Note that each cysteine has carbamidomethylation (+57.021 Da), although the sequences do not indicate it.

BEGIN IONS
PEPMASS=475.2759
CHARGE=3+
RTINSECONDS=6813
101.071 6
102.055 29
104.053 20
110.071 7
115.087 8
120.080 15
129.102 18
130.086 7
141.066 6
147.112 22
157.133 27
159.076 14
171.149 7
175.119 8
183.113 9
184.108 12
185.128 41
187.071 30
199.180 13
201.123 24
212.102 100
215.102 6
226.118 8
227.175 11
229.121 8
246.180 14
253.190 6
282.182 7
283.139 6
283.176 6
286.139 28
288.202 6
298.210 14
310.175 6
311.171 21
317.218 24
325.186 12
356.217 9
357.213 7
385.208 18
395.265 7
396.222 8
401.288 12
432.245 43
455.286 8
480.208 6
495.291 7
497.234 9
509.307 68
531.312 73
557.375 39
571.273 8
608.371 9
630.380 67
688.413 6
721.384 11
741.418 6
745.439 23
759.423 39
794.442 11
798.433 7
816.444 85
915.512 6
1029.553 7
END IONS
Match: LALPNVGEVVDAVK, probability 99%
Mods: none | Elemental formula: C64H110N16O20 | Bonds covered: 12 of 13 | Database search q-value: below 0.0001 | Observed mass: 1422.806 Da
Matched peaks: y1 at 147.112, y2 at 246.180, y3 at 317.218, y4 at 432.245, y5 at 531.312, y6 at 630.380, y7 at 759.423, y8 at 816.444, y9 at 915.512, y10 at 1029.553, b2 at 185.128, b3 at 298.210, b4 at 395.265, b5 at 509.307, b6 at 608.371, b8 at 794.442, y1-H2O at 129.102, y1-NH3 at 130.086, y7-H2O at 741.418, y8-H2O at 798.433, a2 at 157.133, internal GE-CO at 159.076, internal PN-CO at 184.108, internal GE at 187.071, internal PN at 212.102, internal VD at 215.102, internal ALP at 282.182, internal VGE at 286.139, internal PNV at 311.171, internal LPN at 325.186, internal VGEV at 385.208, internal ALPN at 396.222, internal PNVGE at 497.234, immonium E at 102.055

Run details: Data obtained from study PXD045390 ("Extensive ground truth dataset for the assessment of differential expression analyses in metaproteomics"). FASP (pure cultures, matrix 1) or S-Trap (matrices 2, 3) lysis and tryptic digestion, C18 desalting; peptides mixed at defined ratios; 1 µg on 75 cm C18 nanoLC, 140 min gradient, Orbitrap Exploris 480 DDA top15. The digestion used trypsin. MS instrument: Orbitrap Exploris 480 | fragmentation: HCD.